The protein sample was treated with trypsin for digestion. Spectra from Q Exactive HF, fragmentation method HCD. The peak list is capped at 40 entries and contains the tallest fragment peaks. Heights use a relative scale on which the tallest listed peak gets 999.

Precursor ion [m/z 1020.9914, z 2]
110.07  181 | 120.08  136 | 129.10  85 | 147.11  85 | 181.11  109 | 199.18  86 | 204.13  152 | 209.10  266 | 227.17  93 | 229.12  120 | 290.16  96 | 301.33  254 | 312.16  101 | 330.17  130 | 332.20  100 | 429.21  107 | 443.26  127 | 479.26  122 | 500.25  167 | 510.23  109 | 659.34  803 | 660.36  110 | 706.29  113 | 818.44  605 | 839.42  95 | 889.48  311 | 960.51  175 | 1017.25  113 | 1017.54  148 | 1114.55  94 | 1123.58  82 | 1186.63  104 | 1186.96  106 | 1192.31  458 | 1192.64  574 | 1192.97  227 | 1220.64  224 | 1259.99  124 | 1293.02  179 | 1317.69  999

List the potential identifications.
LDTFCGSPPYAAPELFQGK (prob. 99%)

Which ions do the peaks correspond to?
1317.69: y12 | 659.34: y12^2 | 818.44: y7 | 889.48: y8 | 1220.64: y11 | 960.51: y9 | 500.25: int(PPYAA) | 204.13: y2 | 120.08: immonium F | 330.17: b3 | 479.26: y4 | 229.12: b2 | 706.29: b7-18 | 429.21: int(PPYA) | 312.16: b3-18 | 332.20: y3 | 147.11: y1 | 129.10: y1-18 | 1123.58: y10

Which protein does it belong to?
Serine/threonine-protein kinase MARK1 (Mark1, Q8VHJ5), residues 213 to 231; the same sequence is also encoded elsewhere (other genes: 3).

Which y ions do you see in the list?
y1, y2, y3, y4, y7, y8, y9, y10, y11 and y12.

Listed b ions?
b2 and b3.

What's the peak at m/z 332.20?
The ion y3 accounts for m/z 332.20: the last 3 residues (QGK), charge 1+.